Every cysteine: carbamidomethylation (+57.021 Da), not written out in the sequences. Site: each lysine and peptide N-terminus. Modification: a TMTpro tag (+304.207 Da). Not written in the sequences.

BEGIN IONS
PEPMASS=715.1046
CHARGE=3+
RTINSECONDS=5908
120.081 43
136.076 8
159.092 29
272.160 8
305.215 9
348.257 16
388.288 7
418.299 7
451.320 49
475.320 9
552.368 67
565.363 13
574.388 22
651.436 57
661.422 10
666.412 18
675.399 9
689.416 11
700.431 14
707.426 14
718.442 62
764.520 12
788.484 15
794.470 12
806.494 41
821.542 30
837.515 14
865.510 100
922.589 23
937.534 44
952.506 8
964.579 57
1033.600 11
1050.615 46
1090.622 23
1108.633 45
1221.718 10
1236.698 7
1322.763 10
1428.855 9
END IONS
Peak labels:
ion	m/z
y1+ +K	451.320
y2+ +T	552.368
y3+ +V	651.436
y4+ +I	764.520
y5+ +G	821.542
y6+ +T	922.589
b2+ +GL	475.320
b3+ +V	574.388
b4+ +S	661.422
b5+ +G	718.442
b6+ +F	865.510
b7+ +V	964.579
b9+ +SG	1108.633
b10+ +I	1221.718
b11+ +T	1322.763
b5-H2O+	700.431
b8-H2O+	1033.600
b9-H2O+	1090.622
a6+	837.515
internal-GIT	272.160
F immonium	120.081
tag ion	305.215
Potential peptides: {"GLVSGFVSGITGIVTK": "99%"}
Modifications: only the fixed ones
Error: +0.5 ppm
Explained intensity: 69%
Bond coverage: 13 of 15
Measured neutral mass: 2142.292 Da

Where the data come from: The sample under study is from Rattus norvegicus. Conditions of this sample: material: hippocampus; time: aged (70 weeks old at start); tmt mix: ethanol gavage and water gavage rats; fraction: 7. Protein digestion was performed with trypsin. The peptides were measured on Q Exactive HF.